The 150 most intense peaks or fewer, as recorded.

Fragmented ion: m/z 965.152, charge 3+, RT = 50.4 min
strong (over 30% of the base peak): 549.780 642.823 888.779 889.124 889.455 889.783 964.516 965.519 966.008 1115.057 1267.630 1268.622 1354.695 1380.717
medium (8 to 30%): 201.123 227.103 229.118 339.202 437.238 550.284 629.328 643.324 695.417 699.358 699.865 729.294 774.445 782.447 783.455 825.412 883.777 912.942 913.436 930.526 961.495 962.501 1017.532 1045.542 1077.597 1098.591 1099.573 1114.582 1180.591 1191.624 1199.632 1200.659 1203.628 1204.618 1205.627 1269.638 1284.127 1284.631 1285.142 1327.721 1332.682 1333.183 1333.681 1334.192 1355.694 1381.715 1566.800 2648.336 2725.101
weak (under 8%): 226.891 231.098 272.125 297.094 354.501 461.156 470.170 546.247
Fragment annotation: y7 at 774.445, y9 +NE at 1017.532, y10 +Y at 1180.591, y11 +S at 1267.630, y12 +I at 1380.717, y13 +W at 1566.800, y19++ at 1115.057, b2 +VE at 229.118, y23-NH3 at 2648.336, a2 at 201.123, int(PPEL) at 437.238, y12 M+1 at 1381.715
Suggested sequence: VEPPELPADLQ[Deamidated]HWISYNEASSQLLR
Chance of being right: 0.65
Other possibilities: VEPPELPADLQHWISYNEASSQLLR picked at isotope +1, 0.20
A deamidated peptide is hard to tell from a heavier isotope of the unmodified one.
Protein's organism: Homo sapiens | Neutral mass: 2892.434 Da

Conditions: organism=Homo sapiens. Note that fragmentation was by HCD.